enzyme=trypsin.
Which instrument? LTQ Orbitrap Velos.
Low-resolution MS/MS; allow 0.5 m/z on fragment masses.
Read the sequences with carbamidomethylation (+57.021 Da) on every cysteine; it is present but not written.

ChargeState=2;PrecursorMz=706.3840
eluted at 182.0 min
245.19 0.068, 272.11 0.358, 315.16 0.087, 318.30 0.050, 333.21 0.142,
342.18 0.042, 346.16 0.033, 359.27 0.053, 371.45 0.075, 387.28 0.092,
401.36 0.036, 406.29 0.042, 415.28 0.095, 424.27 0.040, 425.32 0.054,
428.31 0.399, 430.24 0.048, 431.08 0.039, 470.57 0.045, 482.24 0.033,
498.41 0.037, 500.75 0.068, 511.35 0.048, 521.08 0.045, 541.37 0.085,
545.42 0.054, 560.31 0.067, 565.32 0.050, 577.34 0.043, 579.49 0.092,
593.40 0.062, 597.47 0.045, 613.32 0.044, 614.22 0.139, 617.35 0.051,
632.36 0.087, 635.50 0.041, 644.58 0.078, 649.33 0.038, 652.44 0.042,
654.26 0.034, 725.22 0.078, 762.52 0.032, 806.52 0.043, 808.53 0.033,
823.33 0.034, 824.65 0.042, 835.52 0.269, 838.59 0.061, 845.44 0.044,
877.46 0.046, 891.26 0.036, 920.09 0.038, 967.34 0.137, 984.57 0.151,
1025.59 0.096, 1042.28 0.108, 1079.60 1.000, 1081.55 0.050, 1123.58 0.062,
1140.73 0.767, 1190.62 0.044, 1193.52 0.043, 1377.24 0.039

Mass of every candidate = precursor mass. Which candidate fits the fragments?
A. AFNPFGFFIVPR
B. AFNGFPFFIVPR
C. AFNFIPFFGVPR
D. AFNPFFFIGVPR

D, namely AFNPFFFIGVPR.

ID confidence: firm
Annotation:
- 272.11: y2
- 315.16: b3-H2O
- 333.21: b3
- 428.31: y4
- 430.24: b4
- 541.37: y5
- 560.31: b5-NH3
- 577.34: b5
- 597.47: y10^2+
- 835.52: y7
- 984.57: b8
- 1079.60: y9
- 1123.58: b10-NH3
- 1140.73: b10